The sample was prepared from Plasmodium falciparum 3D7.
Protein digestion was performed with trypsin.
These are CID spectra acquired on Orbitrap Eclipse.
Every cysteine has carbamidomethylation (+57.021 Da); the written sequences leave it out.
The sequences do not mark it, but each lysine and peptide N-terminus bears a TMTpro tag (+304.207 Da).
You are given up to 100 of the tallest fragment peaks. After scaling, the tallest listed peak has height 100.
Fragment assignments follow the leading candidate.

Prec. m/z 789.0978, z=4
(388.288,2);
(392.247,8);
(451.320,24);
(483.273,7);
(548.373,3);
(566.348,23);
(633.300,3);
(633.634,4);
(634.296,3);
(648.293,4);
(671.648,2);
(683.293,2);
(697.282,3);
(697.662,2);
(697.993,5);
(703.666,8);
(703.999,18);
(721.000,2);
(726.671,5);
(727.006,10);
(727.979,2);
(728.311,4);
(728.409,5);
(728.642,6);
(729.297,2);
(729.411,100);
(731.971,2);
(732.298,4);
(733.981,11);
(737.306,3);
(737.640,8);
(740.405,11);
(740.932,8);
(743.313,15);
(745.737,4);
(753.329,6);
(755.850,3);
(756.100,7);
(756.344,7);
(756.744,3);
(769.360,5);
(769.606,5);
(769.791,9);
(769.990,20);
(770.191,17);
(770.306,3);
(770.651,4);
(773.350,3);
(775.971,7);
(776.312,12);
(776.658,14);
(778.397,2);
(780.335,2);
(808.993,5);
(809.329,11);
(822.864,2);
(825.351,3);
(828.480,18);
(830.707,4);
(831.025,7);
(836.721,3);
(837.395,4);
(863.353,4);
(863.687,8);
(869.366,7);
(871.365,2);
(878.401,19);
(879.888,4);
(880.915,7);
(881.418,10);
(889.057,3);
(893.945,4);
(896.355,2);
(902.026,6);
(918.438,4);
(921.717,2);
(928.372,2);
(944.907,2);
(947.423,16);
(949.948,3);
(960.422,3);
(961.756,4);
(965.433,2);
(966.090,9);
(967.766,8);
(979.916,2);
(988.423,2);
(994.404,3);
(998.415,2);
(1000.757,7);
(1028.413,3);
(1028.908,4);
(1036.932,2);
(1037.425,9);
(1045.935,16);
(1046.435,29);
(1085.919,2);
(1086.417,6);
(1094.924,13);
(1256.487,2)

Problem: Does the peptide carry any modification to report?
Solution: Yes. What should be reported: phosphorylation on S6.

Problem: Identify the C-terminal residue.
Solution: Lysine, symbol K.

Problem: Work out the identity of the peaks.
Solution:
  392.25 b1
  451.32 y1
  483.27 y5++
  566.35 y2
  633.30 y13+++
  633.63 y13+++ iso1
  648.29 b9-H3PO4++
  697.28 b9++
  703.67 y15+++
  704.00 y15+++ iso1
  729.41 y3
  775.97 b17+++
  776.31 b17+++ iso1
  808.99 b18+++
  809.33 b18+++ iso1
  828.48 y4
  837.40 y11++
  863.35 b19+++
  863.69 b19+++ iso1
  878.40 b5
  880.92 y12++
  881.42 y12++ iso1
  928.37 b13++
  944.91 b14-H3PO4++
  947.42 b6-H3PO4
  988.42 b15-H3PO4++
  1028.41 b15-H2O++
  1028.91 b15-H2O++ iso1
  1045.94 b16-H3PO4++
  1046.44 b16-H3PO4++ iso1
  1085.92 b16-H2O++
  1086.42 b16-NH3++
  1094.92 b16++
  1256.49 b8

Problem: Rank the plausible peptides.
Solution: SPCNDS[Phospho]PNHSFNNMSDHVYDK [98%]

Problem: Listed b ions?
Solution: b1, b5, b8, b9, b13, b16, b17, b18 and b19.

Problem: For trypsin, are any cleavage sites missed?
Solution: None present.

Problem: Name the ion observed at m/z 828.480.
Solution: m/z 828.480, ion y4, the last 4 residues (VYDK), charge 1+.

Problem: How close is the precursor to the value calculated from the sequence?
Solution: The computed m/z is 789.0976; the error is therefore +0.2 ppm.